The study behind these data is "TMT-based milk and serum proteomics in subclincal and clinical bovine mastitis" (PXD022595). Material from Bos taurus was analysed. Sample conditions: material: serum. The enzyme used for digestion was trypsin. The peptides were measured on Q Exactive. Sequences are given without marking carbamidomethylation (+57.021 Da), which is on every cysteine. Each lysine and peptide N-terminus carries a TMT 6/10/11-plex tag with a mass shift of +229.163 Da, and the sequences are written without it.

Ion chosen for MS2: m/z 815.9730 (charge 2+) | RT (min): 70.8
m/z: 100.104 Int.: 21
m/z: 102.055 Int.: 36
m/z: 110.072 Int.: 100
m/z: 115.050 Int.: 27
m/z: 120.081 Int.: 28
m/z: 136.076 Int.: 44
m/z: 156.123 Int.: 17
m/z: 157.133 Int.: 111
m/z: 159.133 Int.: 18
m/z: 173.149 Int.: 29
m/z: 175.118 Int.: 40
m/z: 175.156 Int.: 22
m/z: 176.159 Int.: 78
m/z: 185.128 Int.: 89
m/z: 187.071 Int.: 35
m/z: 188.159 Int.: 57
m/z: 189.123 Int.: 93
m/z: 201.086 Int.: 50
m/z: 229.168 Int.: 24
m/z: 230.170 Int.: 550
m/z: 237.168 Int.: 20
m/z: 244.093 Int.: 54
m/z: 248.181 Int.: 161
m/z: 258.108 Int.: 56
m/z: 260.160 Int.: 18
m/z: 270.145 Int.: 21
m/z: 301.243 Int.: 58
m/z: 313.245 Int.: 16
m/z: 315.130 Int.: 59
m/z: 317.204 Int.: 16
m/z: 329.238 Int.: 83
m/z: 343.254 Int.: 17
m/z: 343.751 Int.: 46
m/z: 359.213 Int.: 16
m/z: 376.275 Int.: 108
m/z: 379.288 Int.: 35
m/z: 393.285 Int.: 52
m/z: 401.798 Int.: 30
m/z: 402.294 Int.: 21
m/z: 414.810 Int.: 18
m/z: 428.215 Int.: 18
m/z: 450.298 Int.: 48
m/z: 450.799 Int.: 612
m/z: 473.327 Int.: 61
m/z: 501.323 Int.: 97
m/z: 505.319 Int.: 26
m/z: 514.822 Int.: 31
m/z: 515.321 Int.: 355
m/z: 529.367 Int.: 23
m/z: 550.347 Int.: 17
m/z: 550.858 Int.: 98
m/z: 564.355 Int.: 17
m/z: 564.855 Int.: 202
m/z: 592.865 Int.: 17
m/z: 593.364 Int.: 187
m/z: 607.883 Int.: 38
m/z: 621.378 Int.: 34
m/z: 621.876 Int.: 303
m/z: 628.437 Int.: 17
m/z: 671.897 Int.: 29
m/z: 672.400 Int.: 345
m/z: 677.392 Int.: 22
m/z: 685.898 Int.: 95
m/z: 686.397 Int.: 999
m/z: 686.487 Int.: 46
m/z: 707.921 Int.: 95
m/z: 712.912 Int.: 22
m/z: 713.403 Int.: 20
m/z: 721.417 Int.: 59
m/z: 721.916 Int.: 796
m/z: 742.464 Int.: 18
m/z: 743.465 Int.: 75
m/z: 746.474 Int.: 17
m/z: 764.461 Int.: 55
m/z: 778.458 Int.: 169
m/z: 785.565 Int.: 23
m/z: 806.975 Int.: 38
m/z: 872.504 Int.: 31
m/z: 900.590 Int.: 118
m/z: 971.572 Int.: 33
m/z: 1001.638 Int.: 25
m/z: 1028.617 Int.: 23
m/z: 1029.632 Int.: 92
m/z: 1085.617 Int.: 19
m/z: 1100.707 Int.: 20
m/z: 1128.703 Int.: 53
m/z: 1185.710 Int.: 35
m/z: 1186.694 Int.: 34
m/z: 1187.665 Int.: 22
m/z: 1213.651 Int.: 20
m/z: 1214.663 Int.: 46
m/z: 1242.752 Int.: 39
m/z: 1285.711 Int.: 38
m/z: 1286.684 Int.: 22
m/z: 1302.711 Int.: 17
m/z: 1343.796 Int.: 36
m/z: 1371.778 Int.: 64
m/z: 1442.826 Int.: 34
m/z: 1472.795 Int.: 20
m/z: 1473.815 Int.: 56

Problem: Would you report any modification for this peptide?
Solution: Nope.

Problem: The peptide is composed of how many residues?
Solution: A total of 12 residues.

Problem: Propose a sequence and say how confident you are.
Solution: VKVDEVGGEALG
ID confidence: 0.99

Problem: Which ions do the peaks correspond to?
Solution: 686.397 (b_9^2); 721.916 (b_10^2); 230.170 (whole tag); 621.876 (b_8^2); 564.855 (b_6^2); 593.364 (b_7^2); 778.458 (b_11^2); 900.590 (b_4); 157.133 (internal AL-28); 189.123 (y_2); 1029.632 (b_5); 185.128 (internal AL); 329.238 (b_1); 1371.778 (b_9); 315.130 (internal GGEA); 301.243 (a_1); 258.108 (internal GEA); 244.093 (internal GGE); 1128.703 (b_6); 201.086 (internal EA); 1242.752 (b_8); 806.975 (parent-18^2); 102.055 (Imm-E); 1343.796 (a_9); 187.071 (internal GE); 1442.826 (b_10); 115.050 (internal GG); 1001.638 (a_5); 785.565 (b_3); 712.912 (b_10-18^2); 677.392 (b_9-18^2); 1100.707 (a_6); 713.403 (b_10-17^2); 428.215 (y_5-18); 260.160 (y_3); 1302.711 (y_11)

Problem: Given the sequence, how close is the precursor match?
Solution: The m/z calculates to 815.9744, so the error is -1.8 ppm.

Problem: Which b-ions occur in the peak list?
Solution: b1, b3, b4, b5, b6, b7, b8, b9, b10 and b11.

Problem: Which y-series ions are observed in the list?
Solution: y2, y3 and y11.